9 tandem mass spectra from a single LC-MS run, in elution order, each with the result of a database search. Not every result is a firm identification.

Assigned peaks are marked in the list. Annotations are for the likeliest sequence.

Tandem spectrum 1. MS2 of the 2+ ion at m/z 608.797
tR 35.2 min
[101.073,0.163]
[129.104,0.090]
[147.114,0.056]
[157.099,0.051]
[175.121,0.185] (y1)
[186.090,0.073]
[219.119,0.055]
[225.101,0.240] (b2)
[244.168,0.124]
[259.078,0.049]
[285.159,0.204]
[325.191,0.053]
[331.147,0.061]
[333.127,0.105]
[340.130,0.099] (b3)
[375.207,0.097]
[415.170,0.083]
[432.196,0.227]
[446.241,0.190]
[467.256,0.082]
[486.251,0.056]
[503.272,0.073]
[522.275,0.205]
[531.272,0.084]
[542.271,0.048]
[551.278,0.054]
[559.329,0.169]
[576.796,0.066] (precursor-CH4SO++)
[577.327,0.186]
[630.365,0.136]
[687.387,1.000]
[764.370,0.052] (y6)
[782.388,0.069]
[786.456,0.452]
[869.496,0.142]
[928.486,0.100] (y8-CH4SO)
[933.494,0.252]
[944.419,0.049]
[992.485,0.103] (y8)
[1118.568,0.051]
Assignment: SHDIDVM[+15.9949]IDR
Match probability: 90%
Backbone bonds with an ion: 4 of 9
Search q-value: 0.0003
Order taken from the database: S1-H2, D5-D9

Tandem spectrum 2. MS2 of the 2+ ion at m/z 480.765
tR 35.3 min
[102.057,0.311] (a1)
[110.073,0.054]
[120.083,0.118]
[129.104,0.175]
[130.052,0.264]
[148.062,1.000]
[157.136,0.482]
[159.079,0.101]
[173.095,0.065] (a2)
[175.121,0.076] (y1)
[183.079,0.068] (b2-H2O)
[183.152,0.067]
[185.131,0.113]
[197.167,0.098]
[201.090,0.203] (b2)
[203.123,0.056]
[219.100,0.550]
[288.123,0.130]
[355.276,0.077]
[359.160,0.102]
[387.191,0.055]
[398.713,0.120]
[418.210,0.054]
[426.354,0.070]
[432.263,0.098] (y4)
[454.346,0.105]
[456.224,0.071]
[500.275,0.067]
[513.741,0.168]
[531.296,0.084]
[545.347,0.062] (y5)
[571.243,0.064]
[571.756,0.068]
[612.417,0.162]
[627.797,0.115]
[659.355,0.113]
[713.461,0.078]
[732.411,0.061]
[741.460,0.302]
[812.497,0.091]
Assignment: EAGSALGLSR
Match probability: 90%
Backbone bonds with an ion: 4 of 9
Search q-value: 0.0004
Order taken from the database: E1-A2, G3-A5, G7-S9

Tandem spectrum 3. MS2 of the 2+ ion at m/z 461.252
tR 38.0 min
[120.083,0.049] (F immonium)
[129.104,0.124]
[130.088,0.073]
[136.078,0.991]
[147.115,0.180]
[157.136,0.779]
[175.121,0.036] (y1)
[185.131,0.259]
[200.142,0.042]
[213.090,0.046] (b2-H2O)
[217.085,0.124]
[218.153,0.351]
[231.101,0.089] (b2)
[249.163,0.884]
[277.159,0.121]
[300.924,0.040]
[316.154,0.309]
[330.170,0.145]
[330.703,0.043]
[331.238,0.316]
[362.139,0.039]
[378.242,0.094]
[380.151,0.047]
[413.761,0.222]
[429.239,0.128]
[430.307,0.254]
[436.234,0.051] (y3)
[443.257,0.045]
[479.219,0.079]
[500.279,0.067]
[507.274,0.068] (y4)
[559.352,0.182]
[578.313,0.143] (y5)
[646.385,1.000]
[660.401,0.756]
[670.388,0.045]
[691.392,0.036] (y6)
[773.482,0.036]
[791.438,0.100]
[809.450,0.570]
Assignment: ETIAAFNR
Match probability: 90%
Backbone bonds with an ion: 5 of 7
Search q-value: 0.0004
Species: Leuconostoc gelidum
Order taken from the database: E1-T2, F6-N7
Probably mixed in: IYSEVLAK, 2+, precursor 461.77. Ions: y1 147.115, y2 218.153, b2 277.159, y3 331.238, y4 430.307, y5 559.352, y6 646.385, y7 809.450

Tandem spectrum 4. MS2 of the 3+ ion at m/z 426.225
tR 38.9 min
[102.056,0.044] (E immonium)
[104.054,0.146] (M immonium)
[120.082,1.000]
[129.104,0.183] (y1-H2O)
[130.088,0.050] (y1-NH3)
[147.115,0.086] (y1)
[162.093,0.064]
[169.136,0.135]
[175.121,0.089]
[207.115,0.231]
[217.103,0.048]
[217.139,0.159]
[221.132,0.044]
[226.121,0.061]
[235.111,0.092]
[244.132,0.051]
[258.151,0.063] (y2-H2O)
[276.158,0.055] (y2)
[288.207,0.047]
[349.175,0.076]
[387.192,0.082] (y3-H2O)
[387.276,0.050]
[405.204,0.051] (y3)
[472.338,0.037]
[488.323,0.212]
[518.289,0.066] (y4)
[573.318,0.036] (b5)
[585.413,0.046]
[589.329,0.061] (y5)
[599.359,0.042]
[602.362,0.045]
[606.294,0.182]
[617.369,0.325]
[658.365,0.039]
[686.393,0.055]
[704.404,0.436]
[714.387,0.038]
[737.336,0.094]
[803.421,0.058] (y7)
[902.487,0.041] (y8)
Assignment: MDKVVDALEEK
Match probability: 99%
Backbone bonds with an ion: 8 of 10
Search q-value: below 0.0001
Species: Leuconostoc gelidum
Order taken from the database: M1-K3
Probably mixed in: FSETVLR, 2+, precursor 426.24. Ions: y1 175.121, b2 235.111, y2 288.207, y3 387.276, y4 488.323, y5 617.369, y6 704.404

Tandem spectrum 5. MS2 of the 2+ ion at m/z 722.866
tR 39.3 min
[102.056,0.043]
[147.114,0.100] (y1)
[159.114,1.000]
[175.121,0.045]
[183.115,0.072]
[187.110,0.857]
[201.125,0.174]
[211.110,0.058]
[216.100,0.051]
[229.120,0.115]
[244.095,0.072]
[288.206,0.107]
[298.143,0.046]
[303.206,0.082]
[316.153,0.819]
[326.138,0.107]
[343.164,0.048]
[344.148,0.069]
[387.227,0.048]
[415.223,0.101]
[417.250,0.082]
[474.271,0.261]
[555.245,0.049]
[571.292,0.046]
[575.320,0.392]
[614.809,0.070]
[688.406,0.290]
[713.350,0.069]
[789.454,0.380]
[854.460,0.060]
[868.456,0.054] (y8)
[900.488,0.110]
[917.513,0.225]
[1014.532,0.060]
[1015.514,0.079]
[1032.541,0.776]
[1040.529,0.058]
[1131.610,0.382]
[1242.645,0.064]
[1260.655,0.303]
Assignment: YGDQIDIAADHVK
Match probability: 60%

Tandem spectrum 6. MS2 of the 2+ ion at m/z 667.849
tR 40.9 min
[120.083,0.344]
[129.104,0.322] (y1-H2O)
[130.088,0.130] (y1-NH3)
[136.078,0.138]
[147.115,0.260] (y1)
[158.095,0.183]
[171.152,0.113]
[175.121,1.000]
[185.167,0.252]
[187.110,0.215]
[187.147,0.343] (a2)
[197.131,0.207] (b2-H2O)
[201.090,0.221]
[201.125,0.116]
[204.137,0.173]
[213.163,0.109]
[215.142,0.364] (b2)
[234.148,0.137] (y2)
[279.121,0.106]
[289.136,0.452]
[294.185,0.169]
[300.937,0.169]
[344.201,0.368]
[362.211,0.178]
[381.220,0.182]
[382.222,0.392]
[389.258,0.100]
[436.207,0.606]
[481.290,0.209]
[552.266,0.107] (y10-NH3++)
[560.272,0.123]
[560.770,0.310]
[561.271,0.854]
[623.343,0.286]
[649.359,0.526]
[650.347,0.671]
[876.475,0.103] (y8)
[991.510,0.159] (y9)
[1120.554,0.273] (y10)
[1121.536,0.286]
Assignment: LTEDGTEELISK
Match probability: 90%
Backbone bonds with an ion: 5 of 11
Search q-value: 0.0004
Order taken from the database: L1-T2, G5-I10

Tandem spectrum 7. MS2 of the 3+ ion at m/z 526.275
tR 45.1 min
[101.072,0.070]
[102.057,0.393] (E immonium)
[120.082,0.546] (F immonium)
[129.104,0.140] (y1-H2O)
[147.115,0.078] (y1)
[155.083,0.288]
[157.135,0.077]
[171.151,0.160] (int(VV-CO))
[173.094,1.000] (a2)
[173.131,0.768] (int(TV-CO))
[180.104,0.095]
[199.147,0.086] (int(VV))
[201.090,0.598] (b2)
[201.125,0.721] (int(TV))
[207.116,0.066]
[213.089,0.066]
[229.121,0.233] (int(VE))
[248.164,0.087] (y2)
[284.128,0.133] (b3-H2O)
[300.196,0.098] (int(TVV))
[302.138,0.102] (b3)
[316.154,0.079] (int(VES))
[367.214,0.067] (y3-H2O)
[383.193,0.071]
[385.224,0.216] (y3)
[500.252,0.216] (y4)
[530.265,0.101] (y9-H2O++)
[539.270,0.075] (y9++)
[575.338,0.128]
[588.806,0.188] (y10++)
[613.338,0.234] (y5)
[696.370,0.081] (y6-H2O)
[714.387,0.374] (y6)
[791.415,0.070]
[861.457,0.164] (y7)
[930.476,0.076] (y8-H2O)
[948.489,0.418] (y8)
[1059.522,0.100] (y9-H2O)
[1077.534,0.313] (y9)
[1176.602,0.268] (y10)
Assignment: AETVVESFTLDHTK
Match probability: 99%
Backbone bonds with an ion: 12 of 13
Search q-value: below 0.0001
Order taken from the database: A1-E2

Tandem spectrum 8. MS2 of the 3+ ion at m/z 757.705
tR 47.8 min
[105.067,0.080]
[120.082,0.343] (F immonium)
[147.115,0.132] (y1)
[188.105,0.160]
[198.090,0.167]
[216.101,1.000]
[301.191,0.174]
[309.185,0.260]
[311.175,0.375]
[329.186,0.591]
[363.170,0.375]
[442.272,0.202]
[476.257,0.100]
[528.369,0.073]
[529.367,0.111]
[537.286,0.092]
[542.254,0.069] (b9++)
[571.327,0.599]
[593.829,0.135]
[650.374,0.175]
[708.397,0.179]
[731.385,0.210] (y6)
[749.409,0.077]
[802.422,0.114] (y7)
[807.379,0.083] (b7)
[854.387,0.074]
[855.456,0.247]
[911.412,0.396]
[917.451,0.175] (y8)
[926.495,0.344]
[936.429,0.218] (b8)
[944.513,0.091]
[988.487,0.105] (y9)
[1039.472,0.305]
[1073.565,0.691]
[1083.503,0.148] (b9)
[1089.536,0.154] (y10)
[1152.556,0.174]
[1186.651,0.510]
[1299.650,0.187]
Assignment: NNHIDNVEFVTADAPEQMVK
Match probability: 90%
Backbone bonds with an ion: 9 of 19
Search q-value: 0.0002
Species: Leuconostoc gelidum
Order taken from the database: N1-V7, P15-V19
Probably mixed in: NTIIFAFHPQAQK, 2+, precursor 757.92. Ions: b2 216.101, b3 329.186, b4 442.272, y5 571.327, y7 855.456, y8 926.495, b8 944.513, y9 1073.565, y10 1186.651

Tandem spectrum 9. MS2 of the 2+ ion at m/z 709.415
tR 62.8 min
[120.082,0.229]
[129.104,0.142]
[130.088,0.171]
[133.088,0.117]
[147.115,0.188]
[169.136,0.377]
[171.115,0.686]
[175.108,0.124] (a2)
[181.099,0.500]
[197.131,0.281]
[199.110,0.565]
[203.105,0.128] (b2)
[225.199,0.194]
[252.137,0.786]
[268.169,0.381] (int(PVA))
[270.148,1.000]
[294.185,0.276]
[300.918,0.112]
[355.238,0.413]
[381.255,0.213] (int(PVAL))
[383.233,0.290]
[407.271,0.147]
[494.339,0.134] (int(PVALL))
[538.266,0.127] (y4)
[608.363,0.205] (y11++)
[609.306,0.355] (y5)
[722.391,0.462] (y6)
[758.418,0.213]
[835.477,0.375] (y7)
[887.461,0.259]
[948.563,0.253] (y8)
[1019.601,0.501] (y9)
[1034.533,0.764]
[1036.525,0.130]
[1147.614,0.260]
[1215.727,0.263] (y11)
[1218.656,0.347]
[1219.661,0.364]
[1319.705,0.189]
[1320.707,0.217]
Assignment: TTPVALLLAEYAR
Match probability: 99%
Backbone bonds with an ion: 7 of 12
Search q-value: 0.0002
Order taken from the database: P3-V4, E10-R13

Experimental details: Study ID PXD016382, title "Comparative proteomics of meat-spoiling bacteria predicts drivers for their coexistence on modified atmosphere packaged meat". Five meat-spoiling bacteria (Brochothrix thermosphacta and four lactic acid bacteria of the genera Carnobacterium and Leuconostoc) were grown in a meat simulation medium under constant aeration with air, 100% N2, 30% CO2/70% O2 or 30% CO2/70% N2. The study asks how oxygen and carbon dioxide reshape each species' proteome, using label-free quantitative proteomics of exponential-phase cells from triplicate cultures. Sample details: material: bacterial cells; medium: meat simulation medium; time: exponential growth phase. The sample was digested using trypsin. The instrument in this experiment was Q Exactive HF-X; ions were fragmented by HCD.